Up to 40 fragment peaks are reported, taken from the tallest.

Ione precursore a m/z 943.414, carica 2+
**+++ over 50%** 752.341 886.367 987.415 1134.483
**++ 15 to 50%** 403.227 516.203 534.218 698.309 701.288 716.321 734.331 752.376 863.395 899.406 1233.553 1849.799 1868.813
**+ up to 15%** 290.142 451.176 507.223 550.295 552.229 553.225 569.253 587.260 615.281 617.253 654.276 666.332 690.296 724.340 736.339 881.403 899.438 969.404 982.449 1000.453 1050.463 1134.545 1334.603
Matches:
#1 FSESTTVFTGQC(triox)FIDR [fairly high]
Formula: C81H120N20O30S | Calculated mass: 1884.8200 Da | Intensity explained: 66% | Cleavages seen: 10 of 15 | From protein: Avidin (AVD, P02701) | Protein positions: 96-111 | Organism: Gallus gallus | Neutral mass: 1884.813 Da | Order not shown by the fragments: F1-S4, G10-Q11, D15-R16
Peaks accounted for: 1134.483 (y9), 987.415 (y8), 886.367 (y7), 752.341 (b7), 734.331 (b7-18), 701.288 (y5), 403.227 (y3), 899.406 (b8), 1233.553 (y10), 534.218 (b5-18), 982.449 (b9-18), 1000.453 (b9), 550.295 (y4), 1334.603 (y11), 881.403 (b8-18), 290.142 (y2), 969.404 (y8-18), 552.229 (b5), 451.176 (b4)

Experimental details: Sample organism: Homo sapiens. Protein digestion was performed with trypsin. Precursors were fragmented using CID; instrument: timsTOF Pro.